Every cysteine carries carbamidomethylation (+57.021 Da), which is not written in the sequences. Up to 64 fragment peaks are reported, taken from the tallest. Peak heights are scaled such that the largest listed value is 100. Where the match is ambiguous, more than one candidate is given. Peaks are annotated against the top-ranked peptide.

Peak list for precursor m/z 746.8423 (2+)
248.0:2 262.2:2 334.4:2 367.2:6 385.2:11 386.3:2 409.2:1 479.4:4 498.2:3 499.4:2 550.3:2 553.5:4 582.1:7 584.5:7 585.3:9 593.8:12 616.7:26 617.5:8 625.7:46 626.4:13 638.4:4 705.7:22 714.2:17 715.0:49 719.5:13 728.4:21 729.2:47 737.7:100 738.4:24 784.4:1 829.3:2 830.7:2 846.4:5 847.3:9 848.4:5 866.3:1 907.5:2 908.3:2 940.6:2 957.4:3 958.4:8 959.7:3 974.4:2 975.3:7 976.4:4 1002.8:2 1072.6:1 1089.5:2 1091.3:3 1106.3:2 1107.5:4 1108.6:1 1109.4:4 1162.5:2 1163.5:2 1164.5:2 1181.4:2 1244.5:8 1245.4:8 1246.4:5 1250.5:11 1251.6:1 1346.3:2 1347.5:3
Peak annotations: y3-H2O 367.2, y3 385.2, y3+i 386.3, y4 498.2, y5 585.3, y11-H2O(2+) 616.7, y11(2+) 625.7, y6-H2O 714.2, p-H2O(2+) 737.7, y7-H2O 829.3, y7 847.3, y7+i 848.4, b8 908.3, y8-H2O 957.4, y8-NH3 958.4, y8 975.3, y8+i 976.4, y9-NH3 1089.5, b10-NH3 1091.3, b11 1245.4, b11+i 1246.4, y11 1250.5, y11+i 1251.6
Peptide: LESGMQN[Deamidated]M[Oxidation]SIHTK
Estimated confidence: 0.55
Runners-up: LESGMQ[Deamidated]NM[Oxidation]SIHTK (prob. 0.40)
Protein's organism: Homo sapiens | Neutral mass: 1491.670 Da

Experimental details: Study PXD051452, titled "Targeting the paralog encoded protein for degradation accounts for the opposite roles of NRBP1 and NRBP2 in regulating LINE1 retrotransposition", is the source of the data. The sample was taken from Homo sapiens. Experimental condition: strain: MCF-7; material: cells; extract: immunoprecipitate, in-gel trypsin digest. enzyme=trypsin. Fragment tolerance: 0.5 m/z.